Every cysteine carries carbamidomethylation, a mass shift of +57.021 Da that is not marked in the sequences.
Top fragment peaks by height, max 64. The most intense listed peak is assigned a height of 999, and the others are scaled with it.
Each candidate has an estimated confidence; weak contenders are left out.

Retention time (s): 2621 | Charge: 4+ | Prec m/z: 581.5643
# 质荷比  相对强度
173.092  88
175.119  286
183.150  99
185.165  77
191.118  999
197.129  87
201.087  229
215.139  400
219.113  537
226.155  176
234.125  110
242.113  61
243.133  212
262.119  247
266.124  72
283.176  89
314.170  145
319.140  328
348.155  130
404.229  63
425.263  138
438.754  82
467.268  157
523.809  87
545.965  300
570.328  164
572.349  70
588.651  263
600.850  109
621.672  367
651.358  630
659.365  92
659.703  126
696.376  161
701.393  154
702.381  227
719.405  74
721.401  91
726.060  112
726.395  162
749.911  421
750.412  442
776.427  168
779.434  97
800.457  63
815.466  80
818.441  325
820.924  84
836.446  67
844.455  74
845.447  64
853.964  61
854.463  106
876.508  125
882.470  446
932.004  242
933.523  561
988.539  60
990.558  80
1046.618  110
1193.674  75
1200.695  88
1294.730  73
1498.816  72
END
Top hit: FAEIVGAHGFTFIGPKPEHIR
Confidence: near certain, 99%
Modified residues: none | Elemental formula: C110H163N29O27 | Explained intensity: 78% | Protein match: Biotin carboxylase (CCNA_01961, A0A0H3CAS3) | Residues: 91-111 | Organism: Caulobacter vibrioides
Ion assignments: 175.119 (y1), 425.263 (y3), 651.358 (y5), 876.508 (y7), 438.754 (y7++), 933.523 (y8), 467.268 (y8++), 1046.618 (y9), 523.809 (y9++), 1193.674 (y10), 1294.730 (y11), 721.401 (y12++), 1498.816 (y13), 749.911 (y13++), 818.441 (y14++), 545.965 (y14+++), 853.964 (y15++), 882.470 (y16++), 588.651 (y16+++), 932.004 (y17++), 621.672 (y17+++), 988.539 (y18++), 659.365 (y18+++), 702.381 (y19+++), 726.060 (y20+++), 219.113 (b2), 348.155 (b3), 845.447 (y15-NH3++), 191.118 (a2), 173.092 (AE-CO internal), 201.087 (AE internal), 215.139 (EI-CO internal), 226.155 (PK internal), 243.133 (EI internal), 266.124 (GAH internal), 283.176 (GPK internal), 314.170 (AEI internal), 659.703 (y18+++ 13C), 726.395 (y20+++ 13C), 750.412 (y13++ 13C), 854.463 (y15++ 13C)

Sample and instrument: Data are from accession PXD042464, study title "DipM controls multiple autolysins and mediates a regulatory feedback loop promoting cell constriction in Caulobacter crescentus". The analysed material came from Caulobacter vibrioides. Enzymatic digestion was performed using trypsin. Acquired on Q Exactive Plus with HCD.